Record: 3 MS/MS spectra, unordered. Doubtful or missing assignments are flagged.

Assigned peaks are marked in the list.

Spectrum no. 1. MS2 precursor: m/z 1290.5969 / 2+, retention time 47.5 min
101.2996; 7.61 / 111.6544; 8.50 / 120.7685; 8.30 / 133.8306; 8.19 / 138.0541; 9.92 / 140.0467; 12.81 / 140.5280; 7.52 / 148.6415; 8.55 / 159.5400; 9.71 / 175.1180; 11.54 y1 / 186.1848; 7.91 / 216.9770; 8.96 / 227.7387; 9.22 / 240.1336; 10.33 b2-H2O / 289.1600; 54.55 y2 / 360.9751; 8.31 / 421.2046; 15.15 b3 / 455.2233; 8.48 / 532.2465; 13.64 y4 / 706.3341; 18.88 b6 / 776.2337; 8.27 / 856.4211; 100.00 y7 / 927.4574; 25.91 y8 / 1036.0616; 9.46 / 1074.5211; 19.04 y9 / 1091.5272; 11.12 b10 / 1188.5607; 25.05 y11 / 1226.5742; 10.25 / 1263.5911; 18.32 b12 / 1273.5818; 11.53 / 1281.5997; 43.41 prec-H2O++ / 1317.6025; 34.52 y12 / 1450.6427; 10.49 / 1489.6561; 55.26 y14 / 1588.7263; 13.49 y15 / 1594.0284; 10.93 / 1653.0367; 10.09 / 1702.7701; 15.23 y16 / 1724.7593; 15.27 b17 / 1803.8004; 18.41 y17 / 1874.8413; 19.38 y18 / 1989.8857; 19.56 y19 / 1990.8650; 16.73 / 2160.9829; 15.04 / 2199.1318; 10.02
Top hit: EKYGIDATNVGDEGGFAPNIQDNR - almost certain, 99%
Formula: C109H166N32O41; Order taken from the database: E1-Y3, G4-I5, G11-D12, P18-I20, Q21-D22

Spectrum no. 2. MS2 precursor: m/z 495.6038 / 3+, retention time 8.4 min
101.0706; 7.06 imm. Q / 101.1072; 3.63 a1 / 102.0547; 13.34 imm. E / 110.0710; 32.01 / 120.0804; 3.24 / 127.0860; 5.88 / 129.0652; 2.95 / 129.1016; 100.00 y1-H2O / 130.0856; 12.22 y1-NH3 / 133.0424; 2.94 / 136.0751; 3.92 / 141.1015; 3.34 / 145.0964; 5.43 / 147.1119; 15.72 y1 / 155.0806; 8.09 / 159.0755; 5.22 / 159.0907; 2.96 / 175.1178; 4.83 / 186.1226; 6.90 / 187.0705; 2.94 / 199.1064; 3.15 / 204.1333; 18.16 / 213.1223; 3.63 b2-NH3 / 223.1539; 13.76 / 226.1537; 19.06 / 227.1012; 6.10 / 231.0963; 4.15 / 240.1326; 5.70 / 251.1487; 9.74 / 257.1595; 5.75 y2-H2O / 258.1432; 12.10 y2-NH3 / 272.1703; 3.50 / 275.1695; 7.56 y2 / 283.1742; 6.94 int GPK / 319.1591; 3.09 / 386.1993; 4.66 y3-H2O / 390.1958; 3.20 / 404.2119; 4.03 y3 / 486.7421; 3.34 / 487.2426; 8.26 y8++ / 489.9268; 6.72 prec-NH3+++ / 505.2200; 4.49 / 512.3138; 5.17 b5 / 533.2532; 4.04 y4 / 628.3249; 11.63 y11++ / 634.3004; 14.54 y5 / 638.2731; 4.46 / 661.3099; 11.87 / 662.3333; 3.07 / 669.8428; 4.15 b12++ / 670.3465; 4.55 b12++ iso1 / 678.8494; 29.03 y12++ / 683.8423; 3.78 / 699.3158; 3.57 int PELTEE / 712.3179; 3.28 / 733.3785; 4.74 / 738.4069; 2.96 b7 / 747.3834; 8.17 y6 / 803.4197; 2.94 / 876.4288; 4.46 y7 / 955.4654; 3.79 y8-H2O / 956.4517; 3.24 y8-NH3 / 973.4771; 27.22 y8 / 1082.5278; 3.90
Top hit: KTGPKPELTEEQK - almost certain, 99%
Formula: C64H109N17O23; Order taken from the database: G3-K5

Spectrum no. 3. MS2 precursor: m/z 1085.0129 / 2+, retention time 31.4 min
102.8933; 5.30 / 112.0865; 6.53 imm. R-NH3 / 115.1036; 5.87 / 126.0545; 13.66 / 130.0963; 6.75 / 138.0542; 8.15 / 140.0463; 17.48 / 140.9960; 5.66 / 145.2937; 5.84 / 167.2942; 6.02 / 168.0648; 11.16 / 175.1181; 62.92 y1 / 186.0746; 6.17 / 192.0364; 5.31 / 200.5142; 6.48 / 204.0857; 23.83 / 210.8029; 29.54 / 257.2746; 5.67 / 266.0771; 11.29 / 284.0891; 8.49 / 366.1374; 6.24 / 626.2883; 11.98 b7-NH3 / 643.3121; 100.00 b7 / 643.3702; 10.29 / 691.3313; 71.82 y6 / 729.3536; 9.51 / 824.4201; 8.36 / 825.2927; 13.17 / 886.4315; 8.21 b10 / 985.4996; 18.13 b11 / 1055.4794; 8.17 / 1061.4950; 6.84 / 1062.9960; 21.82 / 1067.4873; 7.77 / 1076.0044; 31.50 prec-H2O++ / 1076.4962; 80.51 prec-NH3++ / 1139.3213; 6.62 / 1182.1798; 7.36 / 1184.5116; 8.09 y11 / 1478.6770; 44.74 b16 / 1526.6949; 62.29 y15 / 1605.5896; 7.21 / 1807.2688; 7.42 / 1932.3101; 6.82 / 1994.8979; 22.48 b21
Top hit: RGTGGVDTAAVGGTYDISNSDR - about even, 60%

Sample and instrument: Organism: Actinia fragacea. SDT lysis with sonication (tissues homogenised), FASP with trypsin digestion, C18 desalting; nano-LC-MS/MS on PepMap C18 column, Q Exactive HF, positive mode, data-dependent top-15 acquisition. Sample details: extract: SDT buffer protein extract, trypsin digest. Proteolytic enzyme: trypsin. Instrument of acquisition: Q Exactive HF.